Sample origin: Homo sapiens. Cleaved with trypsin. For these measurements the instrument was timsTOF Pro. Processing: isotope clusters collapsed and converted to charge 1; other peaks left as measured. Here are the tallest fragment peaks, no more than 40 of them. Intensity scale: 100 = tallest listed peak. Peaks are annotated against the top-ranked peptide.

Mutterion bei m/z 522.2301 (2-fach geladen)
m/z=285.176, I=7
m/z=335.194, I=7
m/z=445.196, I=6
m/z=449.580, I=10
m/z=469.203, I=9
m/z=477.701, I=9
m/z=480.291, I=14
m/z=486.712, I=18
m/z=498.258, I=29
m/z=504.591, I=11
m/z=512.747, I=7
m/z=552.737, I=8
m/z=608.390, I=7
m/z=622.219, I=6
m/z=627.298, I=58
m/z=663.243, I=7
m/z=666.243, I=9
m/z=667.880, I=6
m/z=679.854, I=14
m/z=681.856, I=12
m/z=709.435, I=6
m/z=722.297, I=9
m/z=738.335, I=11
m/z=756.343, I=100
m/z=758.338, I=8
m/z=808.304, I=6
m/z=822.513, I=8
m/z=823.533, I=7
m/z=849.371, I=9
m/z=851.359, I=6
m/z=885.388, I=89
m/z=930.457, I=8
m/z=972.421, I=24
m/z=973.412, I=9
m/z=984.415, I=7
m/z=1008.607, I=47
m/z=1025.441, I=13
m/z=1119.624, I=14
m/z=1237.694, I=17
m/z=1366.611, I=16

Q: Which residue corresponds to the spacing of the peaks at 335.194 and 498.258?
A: The residue mass of tyrosine (Y) is 163.063, which matches the gap of 163.064.

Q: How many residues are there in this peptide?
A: Number of residues: 9.

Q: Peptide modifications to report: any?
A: Negative.

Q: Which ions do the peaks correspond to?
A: 335.194 y3+; 498.258 y4+; 627.298 y5+; 756.343 y6+; 885.388 y7+; 972.421 y8+; 486.712 y8++; 738.335 y6-H2O+

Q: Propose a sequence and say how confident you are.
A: ASEEEYSTK (0.99)

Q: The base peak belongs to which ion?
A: The annotation at m/z 756.343 is y6+, which stands for the last 6 residues (EEYSTK), charge 1+.

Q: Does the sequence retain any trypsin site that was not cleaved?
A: Count: 0.

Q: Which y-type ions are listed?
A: y3, y4, y5, y6, y7 and y8.

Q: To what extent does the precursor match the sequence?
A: Referenced to the computed m/z of 522.2300, the error is +0.2 ppm.